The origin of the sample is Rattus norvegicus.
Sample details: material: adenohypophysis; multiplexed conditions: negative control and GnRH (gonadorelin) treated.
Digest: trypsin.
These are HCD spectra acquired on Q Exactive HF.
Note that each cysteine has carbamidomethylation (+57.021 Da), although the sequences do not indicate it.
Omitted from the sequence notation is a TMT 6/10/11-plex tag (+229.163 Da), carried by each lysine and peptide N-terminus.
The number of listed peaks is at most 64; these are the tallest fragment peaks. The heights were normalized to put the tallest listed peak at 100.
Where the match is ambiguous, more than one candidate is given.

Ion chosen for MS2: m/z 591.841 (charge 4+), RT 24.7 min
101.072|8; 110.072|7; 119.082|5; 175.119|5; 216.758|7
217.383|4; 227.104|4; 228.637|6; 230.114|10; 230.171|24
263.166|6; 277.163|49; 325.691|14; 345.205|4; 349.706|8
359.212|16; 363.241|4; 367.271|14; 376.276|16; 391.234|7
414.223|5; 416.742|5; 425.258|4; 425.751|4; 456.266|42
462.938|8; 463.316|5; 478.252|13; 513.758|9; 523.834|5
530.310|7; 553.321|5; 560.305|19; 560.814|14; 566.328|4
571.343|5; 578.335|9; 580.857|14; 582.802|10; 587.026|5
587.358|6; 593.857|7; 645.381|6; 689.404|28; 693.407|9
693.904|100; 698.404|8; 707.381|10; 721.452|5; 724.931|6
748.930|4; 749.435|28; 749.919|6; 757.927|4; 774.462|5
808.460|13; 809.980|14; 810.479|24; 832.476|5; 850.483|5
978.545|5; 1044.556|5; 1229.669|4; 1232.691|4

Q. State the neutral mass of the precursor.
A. 2363.335 Da; that is (m/z − 1.00728) times 4.

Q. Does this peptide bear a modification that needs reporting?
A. No, there is none to report.

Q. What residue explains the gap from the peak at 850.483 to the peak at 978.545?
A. Measured gap 128.062 versus residue mass 128.059: a match to glutamine (Q).

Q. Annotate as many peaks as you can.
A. 376.276 [y1 +K] | 689.404 [y4 +PES] | 345.205 [y4^2] | 523.834 [y5^2 +K] | 580.857 [y6^2 +N] | 645.381 [y7^2 +E] | 693.904 [y8^2 +P] | 462.938 [y8^3] | 757.927 [y9^2 +Q] | 808.460 [y10^2 +T] | 359.212 [b1 +E] | 456.266 [b2 +P] | 553.321 [b3 +P] | 749.435 [b5 +PV] | 850.483 [b6 +T] | 978.545 [b7 +Q] | 748.930 [y9-H2O^2] | 832.476 [b6-H2O] | 227.104 [int. PE] | 230.114 [int. TQ] | 391.234 [int. PPPV] | 698.404 [int. PENK] | 101.072 [imm. Q] | 230.171 [whole tag]

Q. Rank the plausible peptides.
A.
1. EPPPVTQPENKPESK	99%

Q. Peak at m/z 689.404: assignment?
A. The ion observed at m/z 689.404 is y4. It represents the last 4 residues (PESK), charge 1+.